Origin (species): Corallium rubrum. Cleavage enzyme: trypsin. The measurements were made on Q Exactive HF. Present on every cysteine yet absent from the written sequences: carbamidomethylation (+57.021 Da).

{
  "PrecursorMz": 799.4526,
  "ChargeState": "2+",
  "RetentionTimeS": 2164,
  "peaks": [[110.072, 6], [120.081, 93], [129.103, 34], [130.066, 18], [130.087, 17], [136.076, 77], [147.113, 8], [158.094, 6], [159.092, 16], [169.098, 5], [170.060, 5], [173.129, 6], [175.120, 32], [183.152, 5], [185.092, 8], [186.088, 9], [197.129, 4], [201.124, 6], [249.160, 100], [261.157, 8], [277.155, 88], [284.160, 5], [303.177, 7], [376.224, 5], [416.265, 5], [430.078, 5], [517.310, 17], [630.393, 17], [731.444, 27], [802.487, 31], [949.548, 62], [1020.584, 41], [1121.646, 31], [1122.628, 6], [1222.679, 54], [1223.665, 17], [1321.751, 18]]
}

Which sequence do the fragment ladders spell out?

A precursor at m/z 799.4526 with charge 2+ means a neutral mass of 1596.891 Da.

y ions: C-terminus first, starting mass water plus a proton (19.018):
y1 175.120: +156.102 = R
y2 303.177: +128.057 = Q
y3 416.265: +113.088 = L/I
y4 517.310: +101.045 = T
y5 630.393: +113.083 = L/I
y6 731.444: +101.051 = T
y7 802.487: +71.043 = A
y8 949.548: +147.061 = F
y9 1020.584: +71.036 = A
y10 1121.646: +101.062 = T
y11 1222.679: +101.033 = T
y12 1321.751: +99.072 = V
Spacing between the final y ion and MH+: 276.15 = possibly L/I + Y (order not shown)

Stepping through the b ions from the N-terminus, beginning from a proton (1.007):
b2 277.155: +276.148 = possibly L/I + Y (order not shown)
b3 376.224: +99.069 = V

Sequence with mass gaps: <gap 276.148>VTTAFATLTLQR. Read L as L or I.

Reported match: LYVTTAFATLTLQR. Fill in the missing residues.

Gap 276.148 -> LY (276.147)
Calculated mass 1596.888 Da; observed 1596.891 Da.

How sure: confident
Identified fragments: imm. F 120.081, imm. Y 136.076, y1-NH3 158.094, internal VT-CO 173.129, y1 175.120, internal VT 201.124, a2 249.160, b2 277.155, y2 303.177, b3 376.224, y3 416.265, y4 517.310, y5 630.393, y6 731.444, y7 802.487, y8 949.548, y9 1020.584, y10 1121.646, y11 1222.679, y12 1321.751